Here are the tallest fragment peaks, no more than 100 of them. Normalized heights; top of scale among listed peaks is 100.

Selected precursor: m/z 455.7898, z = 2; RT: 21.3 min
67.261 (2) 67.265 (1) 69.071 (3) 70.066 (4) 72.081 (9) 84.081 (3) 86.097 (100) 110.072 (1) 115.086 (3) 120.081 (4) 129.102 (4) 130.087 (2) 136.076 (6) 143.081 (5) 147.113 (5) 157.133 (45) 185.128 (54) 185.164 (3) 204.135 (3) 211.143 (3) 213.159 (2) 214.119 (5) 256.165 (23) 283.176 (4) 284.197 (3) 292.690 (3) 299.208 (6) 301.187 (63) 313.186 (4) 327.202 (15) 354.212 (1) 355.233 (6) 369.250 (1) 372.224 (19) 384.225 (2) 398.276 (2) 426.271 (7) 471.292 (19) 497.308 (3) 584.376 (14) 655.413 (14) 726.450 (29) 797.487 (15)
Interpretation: IAAAIVAPGK, 0.99
Modifications: none | Calculated monoisotopic mass: 909.5648 Da | Intensity explained: 92% | Bonds covered: 9 of 9 | Order taken from the database: none
Peak assignments: 147.11: y(1), 204.14: y(2), 301.19: y(3), 372.22: y(4), 471.29: y(5), 584.38: y(6), 292.69: y(6)++, 655.41: y(7), 726.45: y(8), 797.49: y(9), 185.13: b(2), 256.17: b(3), 327.20: b(4), 129.10: y(1)-H2O, 130.09: y(1)-NH3, 283.18: y(3)-H2O, 354.21: y(4)-H2O, 157.13: a(2), 299.21: a(4), 115.09: internal-AA-CO, 143.08: internal-AA, 185.16: internal-IV-CO, 213.16: internal-IV, 214.12: internal-AAA, 284.20: internal-AIV, 355.23: internal-AAIV, 70.07: Imm-P, 72.08: Imm-V, 84.08: Imm-K-NH3, 86.10: Imm-L/I

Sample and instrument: The sample: material: salivary glands (mature females); extract: soluble protein, trypsin digest. Digest: trypsin. Mass spectrometer used: Q Exactive Plus.